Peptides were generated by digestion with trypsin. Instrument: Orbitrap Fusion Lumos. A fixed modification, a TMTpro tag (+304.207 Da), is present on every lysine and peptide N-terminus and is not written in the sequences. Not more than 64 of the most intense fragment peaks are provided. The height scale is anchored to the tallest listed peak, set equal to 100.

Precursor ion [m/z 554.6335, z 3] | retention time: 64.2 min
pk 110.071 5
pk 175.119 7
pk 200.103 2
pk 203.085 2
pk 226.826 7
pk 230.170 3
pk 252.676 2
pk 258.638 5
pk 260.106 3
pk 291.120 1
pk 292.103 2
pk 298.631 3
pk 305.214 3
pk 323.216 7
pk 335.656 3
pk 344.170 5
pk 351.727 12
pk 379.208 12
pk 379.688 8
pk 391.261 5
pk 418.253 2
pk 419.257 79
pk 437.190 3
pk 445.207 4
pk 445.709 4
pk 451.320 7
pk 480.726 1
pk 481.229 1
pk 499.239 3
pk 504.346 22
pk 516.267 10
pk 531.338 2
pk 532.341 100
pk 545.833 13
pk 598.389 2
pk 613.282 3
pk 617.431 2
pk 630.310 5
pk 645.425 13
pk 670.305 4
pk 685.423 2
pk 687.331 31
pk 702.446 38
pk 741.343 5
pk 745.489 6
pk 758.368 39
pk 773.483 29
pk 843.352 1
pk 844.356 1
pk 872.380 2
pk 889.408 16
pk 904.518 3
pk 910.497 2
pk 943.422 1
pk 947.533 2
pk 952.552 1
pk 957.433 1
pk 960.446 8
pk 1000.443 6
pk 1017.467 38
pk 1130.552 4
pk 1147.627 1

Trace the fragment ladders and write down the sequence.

A precursor at m/z 554.6335 with charge 3+ means a neutral mass of 1660.879 Da.

y series, reading in from the C-terminus, initial value water plus a proton (19.018):
y1 175.119: +156.101 = R
y3 379.208: +204.089 = a gap consistent with F + G
y4 516.267: +137.059 = H
y5 630.310: +114.043 = N
y6 687.331: +57.021 = G
y7 758.368: +71.037 = A
y8 889.408: +131.040 = M
y9 960.446: +71.038 = A
y10 1017.467: +57.021 = G
y11 1130.552: +113.085 = L/I
What remains between the final y ion and the whole peptide (MH+)? 531.33 = a gap consistent with A + R, or L/I + N, or Q + V, after taking off the terminal +304.21

Here is the b series, read from the N-terminus and starting from a proton (1.007):
b1 419.257: +418.250 = N with the terminal +304.21
b2 532.341: +113.084 = L/I
b3 645.425: +113.084 = L/I
b4 702.446: +57.021 = G
b5 773.483: +71.037 = A
b6 904.518: +131.035 = M

The steps fix NLLGAMAGNH[204.089]R, where a mass stands for residues that they leave open. Leu and Ile weigh the same, so both are written L.

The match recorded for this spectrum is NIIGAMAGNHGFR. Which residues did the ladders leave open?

GF weighs 204.090, for the gap of 204.089.
Total: 1660.879 Da calculated, 1660.879 Da from the precursor.

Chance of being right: 99%
Interpreted peaks: imm H (110.071), y1 (175.119), internal-AM (203.085), y4^2 (258.638), internal-GAM (260.106), cleaved tag (305.214), y6-NH3^2 (335.656), y6^2 (344.170), y3 (379.208), y7^2 (379.688), a1 (391.261), b1 (419.257), y8^2 (445.207), y8^2 isotope (445.709), y9^2 (480.726), y9^2 isotope (481.229), y4-NH3 (499.239), a2 (504.346), y4 (516.267), b2 (532.341), y5-NH3 (613.282), a3 (617.431), y5 (630.310), b3 (645.425), y6-NH3 (670.305), b4-NH3 (685.423), y6 (687.331), b4 (702.446), y7-NH3 (741.343), a5 (745.489), y7 (758.368), b5 (773.483), y8-NH3 (872.380), y8 (889.408), b6 (904.518), y9-NH3 (943.422), y9 (960.446), y10-NH3 (1000.443), y10 (1017.467), y11 (1130.552)